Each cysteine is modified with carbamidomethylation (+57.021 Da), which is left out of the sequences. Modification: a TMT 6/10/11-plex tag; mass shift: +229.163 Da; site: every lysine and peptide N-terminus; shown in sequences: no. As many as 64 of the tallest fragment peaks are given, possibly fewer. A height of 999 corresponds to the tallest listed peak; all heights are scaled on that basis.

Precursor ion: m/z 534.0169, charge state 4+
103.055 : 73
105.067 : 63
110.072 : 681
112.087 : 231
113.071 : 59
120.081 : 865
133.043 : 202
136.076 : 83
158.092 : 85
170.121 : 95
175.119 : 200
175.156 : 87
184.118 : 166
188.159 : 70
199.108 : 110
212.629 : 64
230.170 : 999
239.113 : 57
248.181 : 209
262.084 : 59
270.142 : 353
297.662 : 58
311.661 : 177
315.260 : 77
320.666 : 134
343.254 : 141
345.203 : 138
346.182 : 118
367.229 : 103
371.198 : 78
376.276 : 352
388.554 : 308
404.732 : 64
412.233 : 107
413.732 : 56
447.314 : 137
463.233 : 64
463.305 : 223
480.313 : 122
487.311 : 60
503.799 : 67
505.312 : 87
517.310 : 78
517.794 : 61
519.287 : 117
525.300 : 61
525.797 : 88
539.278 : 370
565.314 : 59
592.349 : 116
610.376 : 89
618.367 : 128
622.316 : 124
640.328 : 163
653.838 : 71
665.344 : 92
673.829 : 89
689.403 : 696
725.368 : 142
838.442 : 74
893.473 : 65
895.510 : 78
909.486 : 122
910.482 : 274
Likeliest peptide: HGDTFSCTATHPESK - near certain, 99%
Mods: only the fixed ones
Formula: C85[13C]8H143N23[15N]2O30S
Explained intensity: 61%
Backbone bonds with an ion: 10 of 14
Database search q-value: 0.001
Annotation: 230.170 [cleaved tag] | 120.081 [imm(F)] | 689.403 [y4] | 110.072 [imm(H)] | 539.278 [b3] | 270.142 [b3++] | 376.276 [y1] | 910.482 [y6-NH3] | 463.305 [y2] | 133.043 [imm(C(cam))] | 311.661 [b4-H2O++] | 184.118 [b1++] | 640.328 [b4] | 345.203 [y4++] | 320.666 [b4++] | 622.316 [b4-H2O] | 592.349 [y3] | 367.229 [b1] | 673.829 [y10++] | 404.732 [y5-H2O++] | 212.629 [b2++] | 262.084 [internal CT] | 239.113 [internal TH] | 413.732 [y5++]

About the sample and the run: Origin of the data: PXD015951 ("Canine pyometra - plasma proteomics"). This sample is of Canis lupus familiaris origin. Sample details: material: blood plasma. The enzyme used for digestion was trypsin. The measurements were made on Q Exactive Plus.